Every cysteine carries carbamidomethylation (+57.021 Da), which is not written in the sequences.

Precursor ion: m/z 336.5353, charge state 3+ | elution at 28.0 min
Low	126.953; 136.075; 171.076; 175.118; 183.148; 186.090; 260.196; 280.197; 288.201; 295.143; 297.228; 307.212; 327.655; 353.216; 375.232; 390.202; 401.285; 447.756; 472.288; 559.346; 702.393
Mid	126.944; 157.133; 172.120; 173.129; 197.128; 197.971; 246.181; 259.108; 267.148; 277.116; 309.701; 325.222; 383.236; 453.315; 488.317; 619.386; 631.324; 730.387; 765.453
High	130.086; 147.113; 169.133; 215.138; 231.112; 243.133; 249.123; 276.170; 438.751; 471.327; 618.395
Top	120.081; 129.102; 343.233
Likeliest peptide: IEFFKPVK
Conf.: 99%
Molecular formula: C51H78N10O11; Calculated monoisotopic mass: 1006.5852 Da; Share of listed intensity explained: 83%; Bonds covered: 7 of 7; From protein: Villin-1 (VIL1, A0A2B4RWT9); Position in protein: 25-32; Neutral mass: 1006.584 Da; Order not shown by the fragments: none
Peaks accounted for: 120.08 (Imm-F), 129.10 (y1-H2O), 343.23 (y3), 147.11 (y1), 438.75 (y7-H2O²⁺), 618.40 (y5), 130.09 (y1-NH3), 215.14 (a2), 249.12 (int. EF-CO), 471.33 (y4), 243.13 (b2), 276.17 (int. FK), 169.13 (int. PV-CO), 267.15 (int. FF-CO), 383.24 (y6²⁺), 197.13 (int. PV), 325.22 (y3-H2O), 246.18 (y2), 309.70 (y5²⁺), 277.12 (int. EF), 453.32 (y4-H2O), 172.12 (y3²⁺), 259.11 (int. EF-H2O), 447.76 (y7²⁺), 390.20 (b3), 472.29 (int. FKPV), 295.14 (int. FF)

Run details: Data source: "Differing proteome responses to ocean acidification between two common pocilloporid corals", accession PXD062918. The sample under study is from Stylophora pistillata. Sample details: material: whole body tissue; treatment: seawater pCO2 ~940 ppm; time: 62 days; medium: seawater at 28 C; method: Q Exactive HF, label-free. Peptides were produced with trypsin as the protease. Fragmentation was done with HCD.